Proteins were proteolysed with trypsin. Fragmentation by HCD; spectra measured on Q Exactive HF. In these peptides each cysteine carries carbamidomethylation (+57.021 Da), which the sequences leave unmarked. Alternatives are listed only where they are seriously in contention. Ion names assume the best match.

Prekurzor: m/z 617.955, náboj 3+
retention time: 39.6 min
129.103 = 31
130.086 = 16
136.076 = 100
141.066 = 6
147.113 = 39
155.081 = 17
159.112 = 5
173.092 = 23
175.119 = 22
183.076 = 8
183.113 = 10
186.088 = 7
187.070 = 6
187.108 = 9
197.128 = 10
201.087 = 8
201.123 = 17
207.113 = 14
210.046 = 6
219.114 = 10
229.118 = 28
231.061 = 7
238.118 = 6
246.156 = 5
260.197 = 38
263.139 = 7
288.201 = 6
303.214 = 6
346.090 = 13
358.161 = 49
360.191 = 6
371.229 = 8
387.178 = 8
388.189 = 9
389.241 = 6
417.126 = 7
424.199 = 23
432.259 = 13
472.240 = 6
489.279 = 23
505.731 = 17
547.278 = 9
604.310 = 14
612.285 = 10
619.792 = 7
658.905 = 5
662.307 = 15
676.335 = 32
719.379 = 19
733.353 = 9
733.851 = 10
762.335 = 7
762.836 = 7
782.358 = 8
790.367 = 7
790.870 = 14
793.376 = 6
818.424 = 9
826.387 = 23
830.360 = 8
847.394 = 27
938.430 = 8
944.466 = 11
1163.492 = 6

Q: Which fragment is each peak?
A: y1-H2O (129.103) | y1-NH3 (130.086) | Y immonium (136.076) | y1 (147.113) | a2 (173.092) | b2-H2O (183.076) | b2 (201.087) | y4 (489.279) | y5 (604.310) | parent-NH3+++ (612.285) | y10++ (619.792) | y11++ (676.335) | y6 (733.353) | y12++ (733.851) | y13-NH3++ (782.358) | y13++ (790.870) | y14++ (826.387) | b9-H2O (938.430)

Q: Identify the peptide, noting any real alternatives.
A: EAANDIRGEYEDARDK [almost certain]

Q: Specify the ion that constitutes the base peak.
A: Peak at m/z 136.076, assigned Y immonium: the immonium ion of tyrosine.

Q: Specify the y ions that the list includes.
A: y1, y4, y5, y6, y10, y11, y12, y13 and y14.